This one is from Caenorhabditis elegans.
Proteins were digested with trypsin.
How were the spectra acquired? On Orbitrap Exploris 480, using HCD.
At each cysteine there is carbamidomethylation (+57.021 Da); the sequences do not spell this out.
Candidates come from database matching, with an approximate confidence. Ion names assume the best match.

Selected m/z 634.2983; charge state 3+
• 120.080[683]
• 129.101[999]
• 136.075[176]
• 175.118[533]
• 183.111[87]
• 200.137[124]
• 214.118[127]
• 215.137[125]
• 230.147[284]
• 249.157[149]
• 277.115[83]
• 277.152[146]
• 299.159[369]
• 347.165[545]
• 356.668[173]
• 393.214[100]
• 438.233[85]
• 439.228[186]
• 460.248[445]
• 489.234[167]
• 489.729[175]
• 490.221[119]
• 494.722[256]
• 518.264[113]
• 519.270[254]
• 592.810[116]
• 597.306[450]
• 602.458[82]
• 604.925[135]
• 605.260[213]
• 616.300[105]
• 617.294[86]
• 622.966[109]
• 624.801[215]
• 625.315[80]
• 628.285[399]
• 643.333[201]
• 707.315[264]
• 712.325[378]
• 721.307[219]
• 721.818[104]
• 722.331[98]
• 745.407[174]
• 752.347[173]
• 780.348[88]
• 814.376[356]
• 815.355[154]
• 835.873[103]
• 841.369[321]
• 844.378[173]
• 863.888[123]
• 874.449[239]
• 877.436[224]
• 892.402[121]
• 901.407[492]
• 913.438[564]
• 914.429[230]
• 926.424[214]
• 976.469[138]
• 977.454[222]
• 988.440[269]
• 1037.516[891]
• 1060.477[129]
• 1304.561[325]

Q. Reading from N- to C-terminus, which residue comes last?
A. Arginine [R].

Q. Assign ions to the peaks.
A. {"175.118": "y1", "347.165": "y3", "460.248": "y4", "597.306": "y5", "299.159": "y5²⁺", "712.325": "y6", "356.668": "y6²⁺", "841.369": "y7", "988.440": "y8", "494.722": "y8²⁺", "844.378": "y14²⁺", "901.407": "y15²⁺", "214.118": "b2", "814.376": "b7", "913.438": "b8", "1060.477": "b9", "1304.561": "b11", "721.307": "b12²⁺", "863.888": "b15²⁺", "835.873": "y14-NH3²⁺", "892.402": "y15-H2O²⁺", "628.285": "prec-H2O³⁺", "277.115": "int(FE)", "120.080": "imm(F)"}

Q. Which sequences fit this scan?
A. VNEERDAVFEDHIGDR
How sure: 0.99

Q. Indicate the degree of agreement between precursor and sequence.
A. theoretical_mz=634.2976; error=+1.0 ppm.

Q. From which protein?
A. Protein phosphatase fem-2 (fem-2, P49594), residues 4 to 19.